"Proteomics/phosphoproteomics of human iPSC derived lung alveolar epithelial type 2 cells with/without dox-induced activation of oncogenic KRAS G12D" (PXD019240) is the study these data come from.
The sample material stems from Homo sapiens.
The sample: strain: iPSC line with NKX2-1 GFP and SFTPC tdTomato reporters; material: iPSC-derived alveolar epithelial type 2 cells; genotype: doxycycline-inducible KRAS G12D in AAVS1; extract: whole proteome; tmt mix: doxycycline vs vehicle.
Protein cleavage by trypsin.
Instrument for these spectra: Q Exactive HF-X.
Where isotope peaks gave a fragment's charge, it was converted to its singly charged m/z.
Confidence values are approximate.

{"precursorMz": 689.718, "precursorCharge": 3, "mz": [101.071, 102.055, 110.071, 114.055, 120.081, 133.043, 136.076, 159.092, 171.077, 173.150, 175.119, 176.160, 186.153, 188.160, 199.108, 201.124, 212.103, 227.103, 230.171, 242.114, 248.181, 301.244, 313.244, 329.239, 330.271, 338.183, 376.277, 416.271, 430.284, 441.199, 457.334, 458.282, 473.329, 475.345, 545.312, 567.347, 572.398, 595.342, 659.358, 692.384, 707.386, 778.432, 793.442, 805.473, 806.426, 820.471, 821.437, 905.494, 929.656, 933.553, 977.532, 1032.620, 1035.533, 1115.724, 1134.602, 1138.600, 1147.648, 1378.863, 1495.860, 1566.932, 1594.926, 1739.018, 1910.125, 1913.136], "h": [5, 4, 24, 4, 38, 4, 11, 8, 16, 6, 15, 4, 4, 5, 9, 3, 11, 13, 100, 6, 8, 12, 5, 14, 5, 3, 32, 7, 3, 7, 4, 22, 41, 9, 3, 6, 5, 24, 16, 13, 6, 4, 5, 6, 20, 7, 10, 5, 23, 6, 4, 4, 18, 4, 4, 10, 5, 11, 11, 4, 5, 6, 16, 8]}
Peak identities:
175.119,y1+
707.386,y6+
820.471,y7+
933.553,y8+
1032.620,y9+
1147.648,y10+
458.282,b1+
595.342,b2+
821.437,b4+
1035.533,b6+
1134.602,b7+
338.183,b3-NH3++
430.284,a1+
567.347,a2+
793.442,a4+
441.199,internal-PEVD
102.055,imm(E)
110.071,imm(H)
120.081,imm(F)
230.171,tag ion
Peptide matches:
  [TMT6plex]-K[Succinyl]HPEVDVLINFASLR 90%
Modifications: a TMT 6/10/11-plex tag on the N-terminus and succinylation on K1 | Chemical formula: C91[13C]4H152N23[15N]O27 | Theoretical neutral mass: 2066.1363 Da | Cleavages seen: 9 of 14 | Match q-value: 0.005 | Source protein: ATP-citrate synthase (ACLY, P53396) | Measured neutral mass: 2066.132 Da